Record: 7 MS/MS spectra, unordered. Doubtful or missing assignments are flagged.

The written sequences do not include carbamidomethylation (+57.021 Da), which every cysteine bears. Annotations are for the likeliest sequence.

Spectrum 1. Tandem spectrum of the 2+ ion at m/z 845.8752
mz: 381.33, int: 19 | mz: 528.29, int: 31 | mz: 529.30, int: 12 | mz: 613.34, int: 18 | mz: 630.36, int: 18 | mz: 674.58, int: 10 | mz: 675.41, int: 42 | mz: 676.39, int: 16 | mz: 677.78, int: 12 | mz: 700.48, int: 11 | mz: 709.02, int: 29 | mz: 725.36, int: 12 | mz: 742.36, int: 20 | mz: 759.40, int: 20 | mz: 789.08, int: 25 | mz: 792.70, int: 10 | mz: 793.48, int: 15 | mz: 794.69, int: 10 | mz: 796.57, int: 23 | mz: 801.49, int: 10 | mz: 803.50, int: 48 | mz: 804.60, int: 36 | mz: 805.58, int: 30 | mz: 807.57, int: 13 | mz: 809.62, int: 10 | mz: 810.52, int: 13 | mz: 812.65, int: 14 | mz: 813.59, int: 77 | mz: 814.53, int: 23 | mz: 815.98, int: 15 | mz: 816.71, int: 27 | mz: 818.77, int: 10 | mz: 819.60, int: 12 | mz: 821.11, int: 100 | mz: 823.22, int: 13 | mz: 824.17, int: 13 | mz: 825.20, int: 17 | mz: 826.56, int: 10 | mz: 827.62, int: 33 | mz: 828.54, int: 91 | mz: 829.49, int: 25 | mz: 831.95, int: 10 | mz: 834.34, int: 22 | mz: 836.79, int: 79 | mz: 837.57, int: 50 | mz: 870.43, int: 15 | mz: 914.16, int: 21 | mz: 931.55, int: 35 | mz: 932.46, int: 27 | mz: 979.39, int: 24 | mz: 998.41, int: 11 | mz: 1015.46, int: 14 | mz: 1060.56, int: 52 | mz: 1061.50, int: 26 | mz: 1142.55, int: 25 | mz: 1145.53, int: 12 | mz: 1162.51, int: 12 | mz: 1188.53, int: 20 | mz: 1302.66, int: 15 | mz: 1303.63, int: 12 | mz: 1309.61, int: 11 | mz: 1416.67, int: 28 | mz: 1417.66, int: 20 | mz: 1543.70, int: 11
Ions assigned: none
Best hit: no peptide assigned
Neutral mass: 1689.736 Da

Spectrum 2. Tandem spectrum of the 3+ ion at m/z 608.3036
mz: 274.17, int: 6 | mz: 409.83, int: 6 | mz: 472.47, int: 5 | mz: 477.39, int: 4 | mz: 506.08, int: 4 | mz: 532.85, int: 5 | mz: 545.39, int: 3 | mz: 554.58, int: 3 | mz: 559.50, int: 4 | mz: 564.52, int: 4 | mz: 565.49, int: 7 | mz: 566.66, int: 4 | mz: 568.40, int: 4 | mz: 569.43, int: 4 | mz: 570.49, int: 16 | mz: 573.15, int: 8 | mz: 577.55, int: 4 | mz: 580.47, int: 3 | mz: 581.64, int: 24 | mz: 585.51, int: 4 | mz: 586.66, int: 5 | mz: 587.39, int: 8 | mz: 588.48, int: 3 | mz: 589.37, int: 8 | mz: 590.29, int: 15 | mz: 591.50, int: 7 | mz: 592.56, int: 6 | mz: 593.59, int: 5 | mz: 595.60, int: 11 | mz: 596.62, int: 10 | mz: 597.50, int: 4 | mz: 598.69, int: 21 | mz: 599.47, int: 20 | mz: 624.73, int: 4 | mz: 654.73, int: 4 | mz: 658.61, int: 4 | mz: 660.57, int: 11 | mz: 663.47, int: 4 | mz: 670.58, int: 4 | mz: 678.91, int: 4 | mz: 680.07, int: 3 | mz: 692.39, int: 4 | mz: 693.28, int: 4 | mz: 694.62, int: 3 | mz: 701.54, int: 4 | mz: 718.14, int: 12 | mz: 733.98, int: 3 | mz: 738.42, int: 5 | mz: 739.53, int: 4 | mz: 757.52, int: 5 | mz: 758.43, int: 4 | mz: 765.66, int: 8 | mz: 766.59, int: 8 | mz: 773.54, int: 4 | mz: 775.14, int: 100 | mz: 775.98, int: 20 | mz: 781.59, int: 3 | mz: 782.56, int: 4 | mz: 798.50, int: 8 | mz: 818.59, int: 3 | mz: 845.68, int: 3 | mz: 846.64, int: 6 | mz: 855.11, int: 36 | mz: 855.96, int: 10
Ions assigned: none
Best hit: unknown
Neutral mass: 1821.889 Da

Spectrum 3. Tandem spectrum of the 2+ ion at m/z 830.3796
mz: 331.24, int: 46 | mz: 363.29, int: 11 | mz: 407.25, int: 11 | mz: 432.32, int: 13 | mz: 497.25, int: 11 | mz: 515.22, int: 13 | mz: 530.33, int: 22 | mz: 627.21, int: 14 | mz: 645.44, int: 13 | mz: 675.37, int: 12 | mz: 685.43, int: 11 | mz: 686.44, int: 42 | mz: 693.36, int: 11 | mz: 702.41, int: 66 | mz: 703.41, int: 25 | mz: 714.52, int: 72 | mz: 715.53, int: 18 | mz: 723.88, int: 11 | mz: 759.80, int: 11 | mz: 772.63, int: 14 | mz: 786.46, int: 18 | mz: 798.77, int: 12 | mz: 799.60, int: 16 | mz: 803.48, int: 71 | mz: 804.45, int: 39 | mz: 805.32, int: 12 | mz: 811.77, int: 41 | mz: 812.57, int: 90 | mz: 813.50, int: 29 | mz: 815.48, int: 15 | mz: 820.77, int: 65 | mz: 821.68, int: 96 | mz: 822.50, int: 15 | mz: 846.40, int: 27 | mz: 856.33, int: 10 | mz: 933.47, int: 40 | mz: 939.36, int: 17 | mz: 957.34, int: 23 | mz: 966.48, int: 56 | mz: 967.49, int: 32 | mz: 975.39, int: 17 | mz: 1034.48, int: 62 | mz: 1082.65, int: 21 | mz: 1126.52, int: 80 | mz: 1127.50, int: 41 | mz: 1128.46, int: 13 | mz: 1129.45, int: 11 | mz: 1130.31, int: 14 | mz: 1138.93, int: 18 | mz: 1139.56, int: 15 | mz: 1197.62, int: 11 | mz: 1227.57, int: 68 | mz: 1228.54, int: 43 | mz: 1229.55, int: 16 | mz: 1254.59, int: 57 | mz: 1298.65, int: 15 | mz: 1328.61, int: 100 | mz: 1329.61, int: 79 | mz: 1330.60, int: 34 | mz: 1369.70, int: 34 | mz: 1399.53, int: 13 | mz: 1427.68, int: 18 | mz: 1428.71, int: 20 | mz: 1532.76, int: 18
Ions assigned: none
Best hit: unidentified
Neutral mass: 1658.745 Da

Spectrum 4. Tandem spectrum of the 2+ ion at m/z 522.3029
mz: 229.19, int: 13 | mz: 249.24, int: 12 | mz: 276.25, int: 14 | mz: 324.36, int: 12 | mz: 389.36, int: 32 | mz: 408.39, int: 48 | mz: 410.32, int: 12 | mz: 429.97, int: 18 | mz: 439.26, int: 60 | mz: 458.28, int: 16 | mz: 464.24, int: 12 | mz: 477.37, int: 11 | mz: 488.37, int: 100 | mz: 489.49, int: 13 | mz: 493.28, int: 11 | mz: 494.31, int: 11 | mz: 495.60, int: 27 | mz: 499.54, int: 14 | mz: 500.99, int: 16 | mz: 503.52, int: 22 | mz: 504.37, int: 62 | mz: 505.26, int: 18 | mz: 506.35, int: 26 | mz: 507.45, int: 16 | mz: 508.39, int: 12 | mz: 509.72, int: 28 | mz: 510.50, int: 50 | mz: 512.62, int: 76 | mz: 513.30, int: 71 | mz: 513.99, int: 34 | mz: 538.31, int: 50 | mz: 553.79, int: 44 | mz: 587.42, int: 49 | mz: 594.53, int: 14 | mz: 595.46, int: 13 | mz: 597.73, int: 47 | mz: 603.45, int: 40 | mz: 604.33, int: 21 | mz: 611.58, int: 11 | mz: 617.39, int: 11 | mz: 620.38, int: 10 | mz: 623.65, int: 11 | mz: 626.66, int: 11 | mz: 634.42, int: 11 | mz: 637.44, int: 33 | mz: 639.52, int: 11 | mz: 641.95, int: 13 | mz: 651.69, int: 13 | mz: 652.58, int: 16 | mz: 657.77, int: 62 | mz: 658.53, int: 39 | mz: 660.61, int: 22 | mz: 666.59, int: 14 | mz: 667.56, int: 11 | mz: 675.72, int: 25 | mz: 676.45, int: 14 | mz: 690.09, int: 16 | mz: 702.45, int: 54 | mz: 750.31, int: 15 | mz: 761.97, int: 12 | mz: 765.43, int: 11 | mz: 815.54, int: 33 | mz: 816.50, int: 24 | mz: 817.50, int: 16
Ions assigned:
* 276.25 = y2
* 389.36 = y3
* 488.37 = y4
* 587.42 = y5
* 702.45 = y6
* 815.54 = y7
* 408.39 = y7 2+
* 229.19 = b2
* 439.26 = b4-H2O
* 538.31 = b5-H2O
* 637.44 = b6-H2O
* 513.30 = parent-H2O 2+
* 489.49 = y4 M+1
Best hit: EVLDVVIEK, 0.95
Backbone bonds with an ion: 6 of 8
Neutral mass: 1042.591 Da

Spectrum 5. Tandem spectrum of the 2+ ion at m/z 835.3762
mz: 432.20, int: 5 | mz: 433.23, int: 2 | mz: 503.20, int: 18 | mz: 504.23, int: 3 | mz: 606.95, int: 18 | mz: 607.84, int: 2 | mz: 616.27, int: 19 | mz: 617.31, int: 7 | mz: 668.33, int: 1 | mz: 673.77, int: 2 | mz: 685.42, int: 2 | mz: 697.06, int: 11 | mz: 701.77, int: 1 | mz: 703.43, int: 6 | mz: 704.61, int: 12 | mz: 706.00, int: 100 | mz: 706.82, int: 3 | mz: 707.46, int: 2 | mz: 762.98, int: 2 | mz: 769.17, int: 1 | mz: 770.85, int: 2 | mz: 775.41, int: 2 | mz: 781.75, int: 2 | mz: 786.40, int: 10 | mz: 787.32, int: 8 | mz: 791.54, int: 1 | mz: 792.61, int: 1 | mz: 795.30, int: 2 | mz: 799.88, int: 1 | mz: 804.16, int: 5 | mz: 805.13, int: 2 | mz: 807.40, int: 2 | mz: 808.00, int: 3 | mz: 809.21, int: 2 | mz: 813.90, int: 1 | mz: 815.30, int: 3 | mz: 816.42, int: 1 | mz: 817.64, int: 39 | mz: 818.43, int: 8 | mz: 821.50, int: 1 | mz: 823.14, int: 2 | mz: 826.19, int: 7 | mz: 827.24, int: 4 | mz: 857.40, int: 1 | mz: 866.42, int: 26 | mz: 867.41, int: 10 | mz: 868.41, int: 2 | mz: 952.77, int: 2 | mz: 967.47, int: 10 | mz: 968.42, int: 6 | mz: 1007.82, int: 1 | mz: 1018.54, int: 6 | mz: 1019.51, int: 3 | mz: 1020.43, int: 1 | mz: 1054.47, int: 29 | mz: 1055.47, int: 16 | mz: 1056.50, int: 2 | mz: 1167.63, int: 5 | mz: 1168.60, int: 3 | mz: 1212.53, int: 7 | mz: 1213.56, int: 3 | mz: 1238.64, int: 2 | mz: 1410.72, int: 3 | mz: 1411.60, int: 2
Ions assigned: none
Best hit: no confident match
Neutral mass: 1668.738 Da

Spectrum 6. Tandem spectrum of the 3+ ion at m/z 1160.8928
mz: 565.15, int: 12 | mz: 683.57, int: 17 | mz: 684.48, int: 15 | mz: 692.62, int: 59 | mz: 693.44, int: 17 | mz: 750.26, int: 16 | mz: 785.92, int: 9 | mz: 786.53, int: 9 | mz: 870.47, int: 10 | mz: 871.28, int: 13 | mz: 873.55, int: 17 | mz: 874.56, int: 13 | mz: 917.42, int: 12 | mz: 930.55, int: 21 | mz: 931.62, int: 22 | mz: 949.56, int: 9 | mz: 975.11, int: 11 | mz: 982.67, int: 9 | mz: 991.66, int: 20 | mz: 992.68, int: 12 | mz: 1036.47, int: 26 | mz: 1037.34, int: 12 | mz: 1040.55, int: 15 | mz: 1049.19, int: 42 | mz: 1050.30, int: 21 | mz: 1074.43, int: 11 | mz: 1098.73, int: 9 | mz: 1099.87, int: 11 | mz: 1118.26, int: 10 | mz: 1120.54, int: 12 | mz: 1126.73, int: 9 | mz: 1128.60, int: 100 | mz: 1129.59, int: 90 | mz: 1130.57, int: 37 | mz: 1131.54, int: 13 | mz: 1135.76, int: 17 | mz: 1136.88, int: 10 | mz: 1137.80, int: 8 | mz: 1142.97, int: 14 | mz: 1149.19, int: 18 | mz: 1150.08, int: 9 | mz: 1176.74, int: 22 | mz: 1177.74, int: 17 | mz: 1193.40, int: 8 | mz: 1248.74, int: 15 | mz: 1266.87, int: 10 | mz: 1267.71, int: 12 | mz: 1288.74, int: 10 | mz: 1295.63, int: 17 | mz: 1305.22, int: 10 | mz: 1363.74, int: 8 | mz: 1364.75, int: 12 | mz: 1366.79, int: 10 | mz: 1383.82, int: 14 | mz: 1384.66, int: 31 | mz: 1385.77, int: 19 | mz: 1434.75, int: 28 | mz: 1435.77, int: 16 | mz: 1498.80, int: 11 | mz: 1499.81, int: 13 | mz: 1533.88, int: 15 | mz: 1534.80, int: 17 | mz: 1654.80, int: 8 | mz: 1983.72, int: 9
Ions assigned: none
Best hit: unidentified
Neutral mass: 3479.657 Da

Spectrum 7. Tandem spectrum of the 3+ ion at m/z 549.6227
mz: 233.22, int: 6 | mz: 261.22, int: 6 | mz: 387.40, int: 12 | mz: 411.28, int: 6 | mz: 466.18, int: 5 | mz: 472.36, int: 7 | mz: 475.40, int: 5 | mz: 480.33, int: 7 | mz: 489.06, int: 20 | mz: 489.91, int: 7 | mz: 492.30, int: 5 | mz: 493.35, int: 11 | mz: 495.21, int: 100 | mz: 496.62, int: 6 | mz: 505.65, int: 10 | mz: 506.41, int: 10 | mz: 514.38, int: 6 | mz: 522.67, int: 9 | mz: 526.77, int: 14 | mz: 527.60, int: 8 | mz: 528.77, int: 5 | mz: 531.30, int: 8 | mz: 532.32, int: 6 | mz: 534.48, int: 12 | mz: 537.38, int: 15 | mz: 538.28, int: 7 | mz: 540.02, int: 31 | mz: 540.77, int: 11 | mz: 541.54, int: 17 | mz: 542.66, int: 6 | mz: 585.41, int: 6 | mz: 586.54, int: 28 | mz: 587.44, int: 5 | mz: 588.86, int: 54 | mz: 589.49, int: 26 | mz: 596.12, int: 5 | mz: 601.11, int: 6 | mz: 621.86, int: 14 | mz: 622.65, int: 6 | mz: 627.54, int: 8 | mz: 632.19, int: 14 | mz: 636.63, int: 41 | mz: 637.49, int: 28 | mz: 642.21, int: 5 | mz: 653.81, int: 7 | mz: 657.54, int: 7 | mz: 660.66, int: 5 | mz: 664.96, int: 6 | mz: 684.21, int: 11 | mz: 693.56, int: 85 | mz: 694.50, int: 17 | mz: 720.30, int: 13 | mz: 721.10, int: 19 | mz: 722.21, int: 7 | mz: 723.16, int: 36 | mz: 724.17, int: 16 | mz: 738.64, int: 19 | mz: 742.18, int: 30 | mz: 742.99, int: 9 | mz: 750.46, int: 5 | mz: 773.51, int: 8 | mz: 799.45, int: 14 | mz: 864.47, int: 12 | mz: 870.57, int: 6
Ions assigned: none
Best hit: no reliable match
Neutral mass: 1645.846 Da

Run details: Sampled organism(s): Magallana gigas. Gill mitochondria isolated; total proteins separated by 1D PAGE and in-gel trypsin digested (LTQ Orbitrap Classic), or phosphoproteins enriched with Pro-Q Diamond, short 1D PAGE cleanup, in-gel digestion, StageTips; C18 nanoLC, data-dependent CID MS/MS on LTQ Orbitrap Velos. The proteins were cleaved with trypsin. The fragment scans are low resolution (about ±0.5 m/z).